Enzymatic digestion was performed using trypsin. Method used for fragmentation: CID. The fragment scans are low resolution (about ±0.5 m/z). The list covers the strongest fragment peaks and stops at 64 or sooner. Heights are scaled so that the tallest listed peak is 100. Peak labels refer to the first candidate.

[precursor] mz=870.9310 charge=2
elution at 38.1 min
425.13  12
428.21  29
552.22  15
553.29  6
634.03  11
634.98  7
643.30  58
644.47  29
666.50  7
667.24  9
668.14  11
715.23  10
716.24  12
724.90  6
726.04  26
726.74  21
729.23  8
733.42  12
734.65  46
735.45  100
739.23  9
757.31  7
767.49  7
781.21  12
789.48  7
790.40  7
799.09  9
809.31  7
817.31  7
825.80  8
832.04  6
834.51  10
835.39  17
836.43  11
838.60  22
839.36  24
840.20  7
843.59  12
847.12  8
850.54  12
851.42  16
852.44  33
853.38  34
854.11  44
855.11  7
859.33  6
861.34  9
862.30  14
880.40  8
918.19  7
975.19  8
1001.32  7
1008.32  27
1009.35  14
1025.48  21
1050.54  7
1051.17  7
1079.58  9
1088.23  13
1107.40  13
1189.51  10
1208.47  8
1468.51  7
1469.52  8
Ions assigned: 552.22 = y5, 880.40 = y8 +TNI, 1008.32 = y9 +Q, 1107.40 = y10 +V, 1208.47 = y11 +T, 1468.51 = y13 +PY, 734.65 = y13 2+, 799.09 = y14 2+ +Q, 634.03 = b6, 733.42 = b7 +V, 861.34 = b8 +Q, 1189.51 = b11 +TNI, 715.23 = b7-H2O, 716.24 = b7-NH3, 553.29 = y5 13C, 1009.35 = y9 13C, 1469.52 = y13 13C
Putative peptide: SGQPYTVQTNIYANGK 0.90
Chemical formula: C76H117N21O26; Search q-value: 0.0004